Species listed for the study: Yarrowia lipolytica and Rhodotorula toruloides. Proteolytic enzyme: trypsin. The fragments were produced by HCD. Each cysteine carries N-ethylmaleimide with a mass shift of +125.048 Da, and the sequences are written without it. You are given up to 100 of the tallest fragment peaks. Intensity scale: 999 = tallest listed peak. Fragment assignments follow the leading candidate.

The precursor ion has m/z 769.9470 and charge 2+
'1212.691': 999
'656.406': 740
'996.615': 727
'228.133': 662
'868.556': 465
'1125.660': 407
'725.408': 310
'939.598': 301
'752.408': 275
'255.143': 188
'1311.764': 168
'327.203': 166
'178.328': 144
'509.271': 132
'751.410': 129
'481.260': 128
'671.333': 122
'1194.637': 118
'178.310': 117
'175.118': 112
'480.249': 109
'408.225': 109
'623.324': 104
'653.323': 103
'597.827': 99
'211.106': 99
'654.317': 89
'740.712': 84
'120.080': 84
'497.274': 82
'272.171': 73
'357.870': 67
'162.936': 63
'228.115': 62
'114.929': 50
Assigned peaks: y1 = 175.118; y6 = 656.406; y8 = 868.556; y9 = 939.598; y10 = 996.615; y11 = 1125.660; y12 = 1212.691; y13 = 1311.764; b2 = 228.133; b3 = 327.203; b7 = 671.333; b2-NH3 = 211.106; b7-H2O = 653.323
Peptide: LNVSEGAVLPISALR
Chance of being right: 99%
Not ruled out: none in contention
Mods: none; Elemental formula: C68H119N19O21; Theoretical neutral mass: 1537.8828 Da; Precursor mass error: -2.2 ppm; Bonds covered: 8 of 14; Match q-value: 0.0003; Measured neutral mass: 1537.879 Da